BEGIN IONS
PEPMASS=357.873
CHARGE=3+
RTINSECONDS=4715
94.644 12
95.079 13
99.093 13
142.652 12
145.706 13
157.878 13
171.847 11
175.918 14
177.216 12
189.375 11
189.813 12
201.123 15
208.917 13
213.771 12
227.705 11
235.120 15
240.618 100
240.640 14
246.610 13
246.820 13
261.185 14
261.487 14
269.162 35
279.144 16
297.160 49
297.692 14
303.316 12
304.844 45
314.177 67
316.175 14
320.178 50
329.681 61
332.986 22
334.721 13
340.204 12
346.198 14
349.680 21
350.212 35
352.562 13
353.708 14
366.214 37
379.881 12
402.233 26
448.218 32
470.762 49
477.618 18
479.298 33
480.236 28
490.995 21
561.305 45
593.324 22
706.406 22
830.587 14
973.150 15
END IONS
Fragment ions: 269.162 [y2], 366.214 [y3], 479.298 [y4], 480.236 [b4], 240.618 [b4 2+], 593.324 [b5], 297.160 [b5 2+], 706.406 [b6], 353.708 [b6 2+], 402.233 [b7 2+], 470.762 [b8 2+]
Rank 1: ARHDLLPHL
Confidence in the match: almost certain, 99%
Modified residues: none
Calculated mass: 1070.5985 Da
Explained intensity: 33%
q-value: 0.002
Residues the ladder does not order: A1-D4

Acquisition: The sample was prepared from Homo sapiens. Note that the peptides were measured with no protease digestion. Fragmentation was carried out by CID.